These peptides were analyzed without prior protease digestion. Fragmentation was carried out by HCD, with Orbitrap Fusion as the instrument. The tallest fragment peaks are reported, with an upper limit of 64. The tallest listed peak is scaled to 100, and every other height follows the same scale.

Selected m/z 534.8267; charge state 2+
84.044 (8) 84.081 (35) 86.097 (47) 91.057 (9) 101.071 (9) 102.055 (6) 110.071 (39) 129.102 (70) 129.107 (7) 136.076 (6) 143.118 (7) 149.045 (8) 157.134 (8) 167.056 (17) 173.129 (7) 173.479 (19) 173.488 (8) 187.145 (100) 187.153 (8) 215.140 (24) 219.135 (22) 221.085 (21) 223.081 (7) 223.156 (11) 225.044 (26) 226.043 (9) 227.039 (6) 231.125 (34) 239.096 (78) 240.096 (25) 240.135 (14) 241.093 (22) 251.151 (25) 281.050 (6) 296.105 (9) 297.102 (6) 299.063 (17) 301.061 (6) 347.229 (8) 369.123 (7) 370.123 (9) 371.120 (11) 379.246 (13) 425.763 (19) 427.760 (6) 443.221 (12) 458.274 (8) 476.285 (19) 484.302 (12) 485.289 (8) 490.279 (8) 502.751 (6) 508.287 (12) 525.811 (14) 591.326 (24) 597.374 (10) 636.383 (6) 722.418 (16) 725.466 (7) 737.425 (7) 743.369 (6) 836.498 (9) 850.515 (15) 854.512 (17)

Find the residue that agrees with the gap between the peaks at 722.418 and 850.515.
The gap is 128.097, which matches lysine (K), residue mass 128.095.

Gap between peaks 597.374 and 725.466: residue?
Difference 128.092, in line with lysine (K) (residue mass 128.095).

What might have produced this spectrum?
TLEKHLKTV
Conf.: 99%
Alternative assignments: n/a

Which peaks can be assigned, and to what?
{"imm E-H2O": 84.044, "imm K-NH3": 84.081, "imm L/I": 86.097, "imm E": 102.055, "imm H": 110.071, "a2": 187.145, "b2": 215.140, "y2": 219.135, "y3": 347.229, "int. KHL": 379.246, "b7++": 425.763, "y7++": 427.760, "b8++": 476.285, "y8++": 484.302, "int. LEKH": 508.287, "b5-H2O": 591.326, "y5": 597.374, "b6": 722.418, "y6": 725.466, "y7-H2O": 836.498, "b7": 850.515, "y7": 854.512}

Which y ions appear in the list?
y2, y3, y5, y6, y7 and y8.

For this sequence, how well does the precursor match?
theoretical_mz=534.8242; error=+4.6 ppm.

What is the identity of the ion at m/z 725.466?
The signal at m/z 725.466 corresponds to y6, namely the last 6 residues (KHLKTV), charge 1+.